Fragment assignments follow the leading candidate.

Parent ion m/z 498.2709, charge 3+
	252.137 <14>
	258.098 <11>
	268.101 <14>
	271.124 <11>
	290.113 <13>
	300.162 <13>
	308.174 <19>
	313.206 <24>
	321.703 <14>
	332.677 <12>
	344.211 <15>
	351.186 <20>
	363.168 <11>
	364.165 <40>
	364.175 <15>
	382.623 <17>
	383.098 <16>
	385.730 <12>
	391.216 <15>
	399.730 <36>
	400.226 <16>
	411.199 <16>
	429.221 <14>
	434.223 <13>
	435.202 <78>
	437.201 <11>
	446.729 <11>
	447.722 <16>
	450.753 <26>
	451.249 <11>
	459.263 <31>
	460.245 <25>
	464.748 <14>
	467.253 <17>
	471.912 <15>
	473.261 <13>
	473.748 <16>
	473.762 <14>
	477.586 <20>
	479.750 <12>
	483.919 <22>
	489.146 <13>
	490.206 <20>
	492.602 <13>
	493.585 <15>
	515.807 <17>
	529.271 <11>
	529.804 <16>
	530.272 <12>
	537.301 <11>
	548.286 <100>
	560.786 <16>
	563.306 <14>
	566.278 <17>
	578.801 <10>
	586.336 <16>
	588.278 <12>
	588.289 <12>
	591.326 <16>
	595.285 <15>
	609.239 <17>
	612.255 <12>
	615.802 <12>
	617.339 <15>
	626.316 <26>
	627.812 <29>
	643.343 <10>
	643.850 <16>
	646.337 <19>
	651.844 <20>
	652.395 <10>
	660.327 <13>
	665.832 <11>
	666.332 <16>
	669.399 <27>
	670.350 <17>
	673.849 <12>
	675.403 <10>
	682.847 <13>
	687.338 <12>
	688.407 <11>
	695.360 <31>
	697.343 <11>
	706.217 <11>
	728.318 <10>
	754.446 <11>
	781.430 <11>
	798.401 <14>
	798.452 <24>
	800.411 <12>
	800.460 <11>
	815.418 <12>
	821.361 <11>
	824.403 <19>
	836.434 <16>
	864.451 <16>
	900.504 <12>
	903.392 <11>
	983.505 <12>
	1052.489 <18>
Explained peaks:
290.113	y2-NH3
364.165	y3
391.216	b6-NH3^2
399.730	b6^2
435.202	y4
464.748	b7-NH3^2
473.261	b7^2
473.762	b7^2 iso1
492.602	prec-NH3^3
529.804	b8^2
548.286	y5
560.786	y9-NH3^2
626.316	y10^2
669.399	b5
673.849	b11^2
682.847	y11^2
695.360	y6
781.430	b6-NH3
798.452	b6
824.403	y7
Call: KLNK(cam)QEFIAGC(cam)K
Estimated probability: 70%
Alternatives: other [30%]

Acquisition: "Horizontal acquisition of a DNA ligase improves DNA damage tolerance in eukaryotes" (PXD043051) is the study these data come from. The sample was sourced from Adineta vaga. Conditions of this sample: material: whole animal soluble protein extract. Proteolysis was carried out with trypsin. Instrument for these spectra: timsTOF Pro.